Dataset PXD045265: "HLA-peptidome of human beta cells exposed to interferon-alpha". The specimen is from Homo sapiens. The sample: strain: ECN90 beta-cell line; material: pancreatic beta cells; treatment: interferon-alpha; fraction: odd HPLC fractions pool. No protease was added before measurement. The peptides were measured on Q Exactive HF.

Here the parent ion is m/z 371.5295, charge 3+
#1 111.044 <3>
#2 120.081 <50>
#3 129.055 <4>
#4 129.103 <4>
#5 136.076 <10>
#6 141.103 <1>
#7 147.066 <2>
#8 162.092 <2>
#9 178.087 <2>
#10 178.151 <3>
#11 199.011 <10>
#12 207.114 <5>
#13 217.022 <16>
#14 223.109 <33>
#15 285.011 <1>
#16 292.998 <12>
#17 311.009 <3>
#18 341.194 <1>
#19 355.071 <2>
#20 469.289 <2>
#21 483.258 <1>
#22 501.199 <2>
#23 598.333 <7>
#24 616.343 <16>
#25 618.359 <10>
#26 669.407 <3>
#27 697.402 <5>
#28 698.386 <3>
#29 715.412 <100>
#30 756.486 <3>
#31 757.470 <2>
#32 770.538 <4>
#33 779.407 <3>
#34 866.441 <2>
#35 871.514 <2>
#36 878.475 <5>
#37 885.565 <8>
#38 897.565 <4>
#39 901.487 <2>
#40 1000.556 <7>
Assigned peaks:
ion	m/z
y5	618.359
y6	715.412
y7	878.475
y8^2	483.258
y6-H2O	697.402
y6-NH3	698.386
a2	207.114
int(PSR)	341.194
int(PSRK)	469.289
int(PSRKE)	598.333
imm(F)	120.081
imm(Y)	136.076
First choice: FSYPSRKEV
Confidence: almost certain
Calculated monoisotopic mass: 1111.5662 Da; Precursor error: +0.4 ppm; Intensity explained: 56%; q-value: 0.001; From protein: ATP-dependent translocase ABCB1 (ABCB1, P08183)